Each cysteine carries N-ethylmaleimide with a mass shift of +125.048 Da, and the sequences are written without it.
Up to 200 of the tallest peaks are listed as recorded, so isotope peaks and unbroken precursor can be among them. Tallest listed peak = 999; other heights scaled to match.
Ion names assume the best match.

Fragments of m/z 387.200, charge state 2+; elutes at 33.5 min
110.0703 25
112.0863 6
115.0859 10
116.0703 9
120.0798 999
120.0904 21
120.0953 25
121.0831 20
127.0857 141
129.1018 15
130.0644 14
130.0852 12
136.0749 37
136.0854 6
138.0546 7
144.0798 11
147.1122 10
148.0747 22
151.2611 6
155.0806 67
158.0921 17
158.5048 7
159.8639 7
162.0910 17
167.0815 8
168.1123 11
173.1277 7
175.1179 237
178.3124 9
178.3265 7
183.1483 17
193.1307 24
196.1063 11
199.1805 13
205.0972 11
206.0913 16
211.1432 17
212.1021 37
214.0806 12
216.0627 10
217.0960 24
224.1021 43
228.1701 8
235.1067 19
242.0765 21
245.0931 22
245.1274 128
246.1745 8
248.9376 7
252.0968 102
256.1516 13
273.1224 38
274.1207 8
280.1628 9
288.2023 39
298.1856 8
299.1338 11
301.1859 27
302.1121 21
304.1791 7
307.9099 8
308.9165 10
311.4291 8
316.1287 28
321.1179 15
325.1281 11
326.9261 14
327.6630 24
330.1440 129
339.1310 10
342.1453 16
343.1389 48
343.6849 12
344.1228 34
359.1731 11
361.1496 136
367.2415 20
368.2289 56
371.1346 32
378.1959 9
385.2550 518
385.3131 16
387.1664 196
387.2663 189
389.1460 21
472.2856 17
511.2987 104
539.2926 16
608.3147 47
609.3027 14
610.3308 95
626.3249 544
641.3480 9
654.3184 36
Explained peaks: y1 175.1179 | y2 288.2023 | y3 385.2550 | y4 472.2856 | y6 626.3249 | b2 245.0931 | b3 302.1121 | b4 389.1460 | y1-NH3 158.0921 | y3-H2O 367.2415 | y3-NH3 368.2289 | y5-H2O 511.2987 | y5-H2O 2+ 256.1516 | y6-H2O 608.3147 | y6-NH3 609.3027 | b4-H2O 371.1346 | a2 217.0960 | a3 274.1207 | a4 361.1496 | prec-H2O 2+ 378.1959 | int(PL-CO) 183.1483 | int(PL) 211.1432 | int(D[Dehydrated]GS) 242.0765 | int(D[Dehydrated]GSP) 339.1310 | R-NH3 immonium 112.0863 | F immonium 120.0798 | F immonium 13C 121.0831
Possible identities:
* FD[Dehydrated]GSPLR (highly likely)
PTMs: dehydration on D2
Chemical formula: C35H52N10O10
Explained intensity: 60%
Backbone bonds with an ion: 6 of 6
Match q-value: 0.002
Order not fixed by the main ion series: none

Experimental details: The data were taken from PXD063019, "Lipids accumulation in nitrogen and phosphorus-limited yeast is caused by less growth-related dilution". The study covers Yarrowia lipolytica and Rhodotorula toruloides. Conditions of this sample: strain: IFO0880; material: cells; method: label-free data-dependent acquisition, Orbitrap Fusion Lumos. Digested with trypsin. Fragmentation method: HCD.